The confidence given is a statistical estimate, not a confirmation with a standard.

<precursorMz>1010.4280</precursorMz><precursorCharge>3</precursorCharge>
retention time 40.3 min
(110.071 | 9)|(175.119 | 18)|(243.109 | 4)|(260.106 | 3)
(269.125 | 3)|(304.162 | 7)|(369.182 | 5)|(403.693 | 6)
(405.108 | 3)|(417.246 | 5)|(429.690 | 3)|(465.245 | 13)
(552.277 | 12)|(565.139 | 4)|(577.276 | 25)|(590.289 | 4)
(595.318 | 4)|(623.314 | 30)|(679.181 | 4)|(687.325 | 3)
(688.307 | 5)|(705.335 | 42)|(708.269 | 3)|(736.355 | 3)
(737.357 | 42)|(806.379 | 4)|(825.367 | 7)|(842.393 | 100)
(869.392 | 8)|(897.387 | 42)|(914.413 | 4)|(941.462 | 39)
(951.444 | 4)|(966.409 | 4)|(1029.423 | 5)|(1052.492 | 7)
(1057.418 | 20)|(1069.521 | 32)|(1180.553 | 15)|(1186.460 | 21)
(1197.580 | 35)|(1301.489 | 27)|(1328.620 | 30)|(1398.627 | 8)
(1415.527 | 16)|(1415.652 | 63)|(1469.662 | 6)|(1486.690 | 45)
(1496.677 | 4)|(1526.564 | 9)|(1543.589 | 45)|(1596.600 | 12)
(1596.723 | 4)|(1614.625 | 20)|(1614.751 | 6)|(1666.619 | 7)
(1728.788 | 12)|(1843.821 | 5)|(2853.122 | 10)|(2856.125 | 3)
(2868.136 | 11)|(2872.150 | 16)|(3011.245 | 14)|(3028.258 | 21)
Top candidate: (+304.21)-C(+57.02)SANC(+57.02)C(+57.02)EDNQASMQQVHQC(+57.02)IER (very strong)
Calculated monoisotopic mass: 3028.2639 Da | Explained intensity: 86% | Cleavages seen: 21 of 21 | Residues whose order the peaks leave open: none
Fragment annotation:
H immonium	110.071
y1	175.119
internal NQ	243.109
internal MQ	260.106
y2	304.162
internal C(+57.02)ED	405.108
y3	417.246
b1	465.245
b2	552.277
internal C(+57.02)C(+57.02)ED	565.139
y4	577.276
y9-18^2+	590.289
a3	595.318
b3	623.314
y5-18	687.325
y5-17	688.307
y5	705.335
b4	737.357
y6-17	825.367
y6	842.393
a5	869.392
b5	897.387
y7	941.462
a6	1029.423
y8-17	1052.492
b6	1057.418
y8	1069.521
y9-17	1180.553
b7	1186.460
y9	1197.580
b8	1301.489
y10	1328.620
y11-17	1398.627
b9	1415.527
y11	1415.652
y12-17	1469.662
y12	1486.690
b10-17	1526.564
b10	1543.589
y13-18	1596.723
b11	1614.625
y13	1614.751
y14	1728.788
y15	1843.821

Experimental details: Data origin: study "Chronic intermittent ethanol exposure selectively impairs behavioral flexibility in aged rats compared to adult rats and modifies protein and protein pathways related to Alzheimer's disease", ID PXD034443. Biological source: Rattus norvegicus. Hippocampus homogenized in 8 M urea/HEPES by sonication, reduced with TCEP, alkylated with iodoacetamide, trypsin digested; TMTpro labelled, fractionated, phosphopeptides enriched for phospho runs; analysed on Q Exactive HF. Conditions of this sample: material: hippocampus; time: young adult (8 weeks old at start); tmt mix: ethanol gavage and water gavage rats; fraction: 8. enzyme=trypsin. Acquisition instrument: Q Exactive HF.